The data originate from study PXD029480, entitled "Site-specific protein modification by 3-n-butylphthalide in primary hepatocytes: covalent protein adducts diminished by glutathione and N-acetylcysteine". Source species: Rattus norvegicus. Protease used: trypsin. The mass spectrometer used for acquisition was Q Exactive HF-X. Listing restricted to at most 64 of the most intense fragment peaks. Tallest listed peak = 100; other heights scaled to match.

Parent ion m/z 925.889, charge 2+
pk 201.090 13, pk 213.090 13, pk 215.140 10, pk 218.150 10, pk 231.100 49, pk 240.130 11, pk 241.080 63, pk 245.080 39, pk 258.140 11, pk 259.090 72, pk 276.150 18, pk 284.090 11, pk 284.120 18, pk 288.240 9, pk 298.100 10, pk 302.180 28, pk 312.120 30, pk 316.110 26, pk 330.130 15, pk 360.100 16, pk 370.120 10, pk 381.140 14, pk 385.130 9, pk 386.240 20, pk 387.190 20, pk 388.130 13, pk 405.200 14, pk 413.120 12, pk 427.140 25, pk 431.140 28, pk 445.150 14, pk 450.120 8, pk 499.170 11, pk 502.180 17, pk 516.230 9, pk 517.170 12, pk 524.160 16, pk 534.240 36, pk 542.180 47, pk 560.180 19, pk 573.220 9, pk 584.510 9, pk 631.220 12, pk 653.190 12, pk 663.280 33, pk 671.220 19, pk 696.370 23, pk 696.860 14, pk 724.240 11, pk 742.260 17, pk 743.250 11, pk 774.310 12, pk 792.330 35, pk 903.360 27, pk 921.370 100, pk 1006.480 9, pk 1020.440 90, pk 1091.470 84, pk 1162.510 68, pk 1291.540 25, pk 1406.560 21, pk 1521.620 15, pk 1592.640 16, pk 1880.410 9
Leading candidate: EEEKNKGDEEEEEEK
ID confidence: 0.95
Mods: none
Chemical formula: C73H115N19O37
Intensity explained: 36%
Bond coverage: 9 of 14
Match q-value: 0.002
Taxon: Rattus norvegicus
Assignments:
pk 201.090 13 n/a, pk 213.090 13 n/a, pk 215.140 10 n/a, pk 218.150 10 n/a, pk 231.100 49 a2, pk 240.130 11 n/a, pk 241.080 63 b2-18, pk 245.080 39 n/a, pk 258.140 11 y2-18, pk 259.090 72 b2, pk 276.150 18 y2, pk 284.090 11 n/a, pk 284.120 18 n/a, pk 288.240 9 n/a, pk 298.100 10 n/a, pk 302.180 28 n/a, pk 312.120 30 n/a, pk 316.110 26 n/a, pk 330.130 15 n/a, pk 360.100 16 n/a, pk 370.120 10 b3-18, pk 381.140 14 n/a, pk 385.130 9 n/a, pk 386.240 20 n/a, pk 387.190 20 y3-18, pk 388.130 13 b3, pk 405.200 14 y3, pk 413.120 12 n/a, pk 427.140 25 n/a, pk 431.140 28 internal GDEE, pk 445.150 14 n/a, pk 450.120 8 n/a, pk 499.170 11 n/a, pk 502.180 17 n/a, pk 516.230 9 b4, pk 517.170 12 n/a, pk 524.160 16 n/a, pk 534.240 36 y4, pk 542.180 47 n/a, pk 560.180 19 n/a, pk 573.220 9 n/a, pk 584.510 9 n/a, pk 631.220 12 n/a, pk 653.190 12 n/a, pk 663.280 33 y5, pk 671.220 19 n/a, pk 696.370 23 n/a, pk 696.860 14 n/a, pk 724.240 11 n/a, pk 742.260 17 n/a, pk 743.250 11 n/a, pk 774.310 12 y6-18, pk 792.330 35 y6, pk 903.360 27 y7-18, pk 921.370 100 y7, pk 1006.480 9 n/a, pk 1020.440 90 n/a, pk 1091.470 84 n/a, pk 1162.510 68 n/a, pk 1291.540 25 n/a, pk 1406.560 21 n/a, pk 1521.620 15 n/a, pk 1592.640 16 n/a, pk 1880.410 9 n/a